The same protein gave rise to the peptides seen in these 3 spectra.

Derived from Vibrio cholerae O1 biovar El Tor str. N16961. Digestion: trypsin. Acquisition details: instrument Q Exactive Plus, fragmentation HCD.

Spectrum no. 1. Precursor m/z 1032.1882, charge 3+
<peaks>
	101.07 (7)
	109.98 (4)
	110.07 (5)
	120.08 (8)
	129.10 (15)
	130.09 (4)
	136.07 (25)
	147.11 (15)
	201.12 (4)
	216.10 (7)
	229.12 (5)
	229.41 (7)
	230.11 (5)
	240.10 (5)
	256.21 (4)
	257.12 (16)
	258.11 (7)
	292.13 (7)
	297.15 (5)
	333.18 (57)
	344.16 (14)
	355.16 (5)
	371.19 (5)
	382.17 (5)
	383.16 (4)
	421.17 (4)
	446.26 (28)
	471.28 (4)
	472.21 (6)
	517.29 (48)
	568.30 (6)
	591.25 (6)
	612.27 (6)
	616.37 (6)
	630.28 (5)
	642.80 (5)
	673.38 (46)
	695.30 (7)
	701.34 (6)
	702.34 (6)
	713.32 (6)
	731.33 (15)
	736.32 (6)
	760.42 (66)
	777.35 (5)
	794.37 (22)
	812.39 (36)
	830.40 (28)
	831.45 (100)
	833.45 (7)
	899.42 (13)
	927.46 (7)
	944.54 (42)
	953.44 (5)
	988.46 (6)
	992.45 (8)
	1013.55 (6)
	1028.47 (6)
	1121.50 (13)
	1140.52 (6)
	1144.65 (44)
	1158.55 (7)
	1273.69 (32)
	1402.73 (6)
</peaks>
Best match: SQQQGTTVSAGLGSLDYQELSIASGVAIGEK
Posterior probability: 99%
Fragment annotation: 147.11 (y1), 333.18 (y3), 446.26 (y4), 517.29 (y5), 616.37 (y6), 673.38 (y7), 760.42 (y8), 831.45 (y9), 944.54 (y10), 1144.65 (y12), 1273.69 (y13), 216.10 (b2), 344.16 (b3), 472.21 (b4), 630.28 (b6), 731.33 (b7), 830.40 (b8), 988.46 (b10), 129.10 (y1-H2O), 130.09 (y1-NH3), 1013.55 (y11-H2O), 612.27 (b6-H2O), 713.32 (b7-H2O), 812.39 (b8-H2O), 899.42 (b9-H2O), 1028.47 (b11-NH3), 201.12 (int(TV)), 229.12 (int(LD)), 230.11 (int(QE-CO)), 240.10 (int(QE-H2O)), 257.12 (int(QQ)), 258.11 (int(QE)), 292.13 (int(YQ)), 371.19 (int(QEL)), 421.17 (int(YQE)), 101.07 (Imm-Q), 136.07 (Imm-Y)

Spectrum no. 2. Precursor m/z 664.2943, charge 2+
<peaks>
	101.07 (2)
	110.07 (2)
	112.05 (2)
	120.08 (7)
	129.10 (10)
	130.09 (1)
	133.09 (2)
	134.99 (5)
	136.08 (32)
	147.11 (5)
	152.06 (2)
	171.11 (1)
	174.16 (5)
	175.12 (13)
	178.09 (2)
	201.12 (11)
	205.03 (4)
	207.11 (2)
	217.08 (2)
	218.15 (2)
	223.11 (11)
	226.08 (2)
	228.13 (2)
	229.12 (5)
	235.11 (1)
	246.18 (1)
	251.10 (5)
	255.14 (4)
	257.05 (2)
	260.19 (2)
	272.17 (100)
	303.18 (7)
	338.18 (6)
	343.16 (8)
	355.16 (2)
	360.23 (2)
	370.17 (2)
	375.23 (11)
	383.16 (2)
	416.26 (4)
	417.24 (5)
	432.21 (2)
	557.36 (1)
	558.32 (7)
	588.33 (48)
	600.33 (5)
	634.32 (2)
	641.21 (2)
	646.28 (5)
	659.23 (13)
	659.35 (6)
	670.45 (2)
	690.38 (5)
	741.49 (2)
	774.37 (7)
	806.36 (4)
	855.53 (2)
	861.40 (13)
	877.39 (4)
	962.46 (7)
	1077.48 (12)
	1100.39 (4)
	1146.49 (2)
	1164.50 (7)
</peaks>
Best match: YSDTSDNLEQR
Posterior probability: 99%
Fragment annotation: 175.12 (y1), 303.18 (y2), 432.21 (y3), 659.35 (y5), 774.37 (y6), 861.40 (y7), 962.46 (y8), 1077.48 (y9), 1164.50 (y10), 251.10 (b2), 1146.49 (y10-H2O), 223.11 (a2), 343.16 (int(DNL)), 101.07 (Imm-Q), 136.08 (Imm-Y)

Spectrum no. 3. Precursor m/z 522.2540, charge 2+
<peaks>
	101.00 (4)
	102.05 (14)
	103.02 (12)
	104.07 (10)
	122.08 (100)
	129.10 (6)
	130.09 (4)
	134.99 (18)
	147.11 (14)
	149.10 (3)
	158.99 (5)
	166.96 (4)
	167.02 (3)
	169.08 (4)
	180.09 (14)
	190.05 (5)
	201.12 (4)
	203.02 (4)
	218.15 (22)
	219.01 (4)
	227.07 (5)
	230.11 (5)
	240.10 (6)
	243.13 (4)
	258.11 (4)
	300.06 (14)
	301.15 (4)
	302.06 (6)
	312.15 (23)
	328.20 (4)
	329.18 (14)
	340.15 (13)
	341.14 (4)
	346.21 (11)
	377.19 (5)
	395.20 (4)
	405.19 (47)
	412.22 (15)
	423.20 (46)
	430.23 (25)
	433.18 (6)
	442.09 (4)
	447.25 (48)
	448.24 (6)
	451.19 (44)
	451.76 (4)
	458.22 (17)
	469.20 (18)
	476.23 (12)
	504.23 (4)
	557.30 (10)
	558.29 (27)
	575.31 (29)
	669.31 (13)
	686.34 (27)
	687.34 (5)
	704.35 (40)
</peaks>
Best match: [Gln->pyro-Glu]-QDIEQTQAK
Posterior probability: 99%
Fragment annotation: 147.11 (y1), 218.15 (y2), 346.21 (y3), 447.25 (y4), 575.31 (y5), 704.35 (y6), 227.07 (b2), 340.15 (b3), 129.10 (y1-H2O), 130.09 (y1-NH3), 201.12 (y2-NH3), 328.20 (y3-H2O), 329.18 (y3-NH3), 430.23 (y4-NH3), 557.30 (y5-H2O), 558.29 (y5-NH3), 686.34 (y6-H2O), 458.22 (y8-NH3++), 312.15 (a3), 230.11 (int(QT)), 240.10 (int(EQ-H2O)), 243.13 (int(IE)), 258.11 (int(EQ)), 301.15 (int(TQA)), 102.05 (Imm-E)

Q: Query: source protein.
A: Vitamin B12 transporter BtuB (btuB, Q9KVI9).

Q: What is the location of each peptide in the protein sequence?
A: QDIEQTQAK (55-63), SQQQGTTVSAGLGSLDYQELSIASGVAIGEK (157-187), YSDTSDNLEQR (303-313).

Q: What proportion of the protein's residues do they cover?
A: 51 of 611 residues, which is 8%.